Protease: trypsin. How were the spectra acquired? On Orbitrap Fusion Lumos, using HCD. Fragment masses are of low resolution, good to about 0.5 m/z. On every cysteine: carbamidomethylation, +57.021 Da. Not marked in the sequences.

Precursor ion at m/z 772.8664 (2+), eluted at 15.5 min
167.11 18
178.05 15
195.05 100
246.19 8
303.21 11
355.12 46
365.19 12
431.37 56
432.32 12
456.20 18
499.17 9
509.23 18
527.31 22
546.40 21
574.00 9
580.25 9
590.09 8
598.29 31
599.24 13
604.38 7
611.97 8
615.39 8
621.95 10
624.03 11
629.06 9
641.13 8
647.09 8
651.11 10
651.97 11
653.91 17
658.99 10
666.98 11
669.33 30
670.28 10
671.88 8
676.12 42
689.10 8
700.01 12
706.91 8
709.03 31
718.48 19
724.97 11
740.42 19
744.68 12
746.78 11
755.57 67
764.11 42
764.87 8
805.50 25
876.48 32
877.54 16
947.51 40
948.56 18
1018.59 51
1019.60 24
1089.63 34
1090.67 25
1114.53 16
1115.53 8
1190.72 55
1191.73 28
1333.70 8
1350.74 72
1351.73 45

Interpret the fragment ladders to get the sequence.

With m/z 772.8664 and charge 2+, the precursor has a neutral mass of 1543.718 Da.

y series | from C-terminus | start H2O + H+ (19.018):
y2 303.21: +284.19 = perhaps F + H, or H + M(+15.99), or K/Q + R (order unknown)
y3 431.37: +128.16 = K/Q
y4 546.40: +115.03 = D
y6 718.48: +172.08 = perhaps A + T, or D + G (order unknown)
y7 805.50: +87.02 = S
y8 876.48: +70.98 = A
y9 947.51: +71.03 = A
y10 1018.59: +71.08 = A
y11 1089.63: +71.04 = A
y12 1190.72: +101.09 = T
y13 1350.74: +160.02 = C(+57.02)
From the end of the y ladder to the whole peptide (MH+): 193.99 = perhaps G + H, or P + P (order unknown)

b ions: N-terminus first, starting mass one proton (1.007):
b2 195.05: +194.04 = perhaps G + H, or P + P (order unknown)
b3 355.12: +160.07 = C(+57.02)
b4 456.20: +101.08 = T
b5 527.31: +71.11 = A
b6 598.29: +70.98 = A
b7 669.33: +71.04 = A
b8 740.42: +71.09 = A
b(n) 1114.53: +374.11 = an open gap
From the final b ion to the full peptide (MH+, water subtracted): 412.18 = an open gap

These singly charged ions give only part of the sequence: (194.04 Da)CTAAAAS(172.08 Da)D(K/Q)(284.19 Da).

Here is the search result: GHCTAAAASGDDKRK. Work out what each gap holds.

GH weighs 194.080, for the gap of 194.04.
GD weighs 172.048, for the gap of 172.08.
RK weighs 284.196, for the gap of 284.19.
Whole peptide: calculated 1543.716 Da, measured 1543.718.

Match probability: 99%
Assigned peaks:
  195.05 b2
  1350.74 y13
  431.37 y3
  1190.72 y12
  1018.59 y10
  355.12 b3
  1351.73 y13+i
  676.12 y13^2
  764.11 p-H2O^2
  947.51 y9
  1089.63 y11
  876.48 y8
  598.29 b6
  669.33 b7
  1191.73 y12+i
  805.50 y7
  1090.67 y11+i
  1019.60 y10+i
  527.31 b5
  546.40 y4
  718.48 y6
  740.42 b8
  509.23 b5-H2O
  948.56 y9+i
  456.20 b4
  167.11 a2
  1114.53 b12
  877.54 y8+i
  599.24 b6+i
  432.32 y3+i
  700.01 b14^2
  744.68 y14^2
  666.98 y13-H2O^2
  303.21 y2
  670.28 b7+i
  621.95 b13^2
  499.17 a5
  580.25 b6-H2O
  1333.70 y13-NH3
  1115.53 b12+i